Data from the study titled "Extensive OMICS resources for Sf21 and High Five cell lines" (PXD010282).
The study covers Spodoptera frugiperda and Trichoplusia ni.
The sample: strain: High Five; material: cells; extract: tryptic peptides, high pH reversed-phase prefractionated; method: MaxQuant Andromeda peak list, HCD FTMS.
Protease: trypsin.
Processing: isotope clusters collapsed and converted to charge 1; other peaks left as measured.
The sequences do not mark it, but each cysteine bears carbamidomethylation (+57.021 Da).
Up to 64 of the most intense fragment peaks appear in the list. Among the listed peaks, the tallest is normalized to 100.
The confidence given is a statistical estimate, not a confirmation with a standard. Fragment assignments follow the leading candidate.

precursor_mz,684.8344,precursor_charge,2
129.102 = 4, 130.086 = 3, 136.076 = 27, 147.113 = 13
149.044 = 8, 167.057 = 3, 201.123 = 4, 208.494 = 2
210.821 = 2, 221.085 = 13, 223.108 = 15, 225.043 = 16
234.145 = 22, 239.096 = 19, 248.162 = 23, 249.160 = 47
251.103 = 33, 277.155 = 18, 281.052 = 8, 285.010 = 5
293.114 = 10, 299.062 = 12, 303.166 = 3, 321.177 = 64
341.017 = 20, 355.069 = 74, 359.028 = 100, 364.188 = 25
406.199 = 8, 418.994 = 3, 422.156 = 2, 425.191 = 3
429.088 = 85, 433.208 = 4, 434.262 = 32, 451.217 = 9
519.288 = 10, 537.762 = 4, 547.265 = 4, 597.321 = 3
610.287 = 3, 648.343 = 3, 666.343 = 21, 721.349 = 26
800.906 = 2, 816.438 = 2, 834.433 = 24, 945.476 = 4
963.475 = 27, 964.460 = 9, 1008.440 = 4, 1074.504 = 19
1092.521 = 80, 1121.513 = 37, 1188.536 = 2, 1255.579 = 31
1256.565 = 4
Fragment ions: y1 (147.11) | y2 (248.16) | y4 (519.29) | y6 (721.35) | y7 (834.43) | y8 (963.48) | y9 (1092.52) | y10 (1255.58) | b2 (277.16) | b3 (406.20) | b9 (1121.51) | y1-H2O (129.10) | y1-NH3 (130.09) | y8-H2O (945.48) | y9-H2O (1074.50) | y9-H2O++ (537.76) | a2 (249.16) | internal YEE (422.16) | imm. Y (136.08)
Best hit: LYEELSDRDTK, firm, 99%
Modifications: none
Monoisotopic mass: 1367.6569 Da
Explained intensity: 39%
Backbone bonds with an ion: 8 of 10
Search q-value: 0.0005
Species: Trichoplusia ni
Precursor neutral mass: 1367.654 Da